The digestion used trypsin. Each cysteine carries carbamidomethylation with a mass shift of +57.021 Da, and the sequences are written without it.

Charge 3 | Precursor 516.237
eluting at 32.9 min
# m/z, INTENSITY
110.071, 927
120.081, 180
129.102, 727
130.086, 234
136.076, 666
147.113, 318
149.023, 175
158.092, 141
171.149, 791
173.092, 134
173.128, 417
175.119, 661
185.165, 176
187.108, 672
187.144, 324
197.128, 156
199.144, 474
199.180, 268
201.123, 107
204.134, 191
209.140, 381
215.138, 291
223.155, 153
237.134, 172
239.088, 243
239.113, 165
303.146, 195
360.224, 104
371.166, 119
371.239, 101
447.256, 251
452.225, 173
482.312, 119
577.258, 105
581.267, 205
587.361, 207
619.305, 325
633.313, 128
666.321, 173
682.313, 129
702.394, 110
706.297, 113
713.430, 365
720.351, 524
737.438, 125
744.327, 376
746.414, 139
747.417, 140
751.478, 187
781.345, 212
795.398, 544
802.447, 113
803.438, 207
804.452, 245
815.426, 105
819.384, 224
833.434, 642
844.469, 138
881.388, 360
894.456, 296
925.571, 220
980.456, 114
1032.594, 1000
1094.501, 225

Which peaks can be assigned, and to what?
110.071 is imm H | 136.076 is imm Y | 158.092 is y1-NH3 | 175.119 is y1 | 187.108 is a2 | 452.225 is y3 | 581.267 is y4 | 666.321 is b6 | 744.327 is y5 | 881.388 is y6 | 980.456 is y7 | 1094.501 is y8

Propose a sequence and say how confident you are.
DVTHNVHYENYR (confidence 99%)
Probably mixed in: VVLTGDSGVGK (2+, m/z 516.29): 147.113 is y1 | 199.144 is b2 | 204.134 is y2 | 360.224 is y4 | 447.256 is y5 | 619.305 is y7 | 720.351 is y8 | 833.434 is y9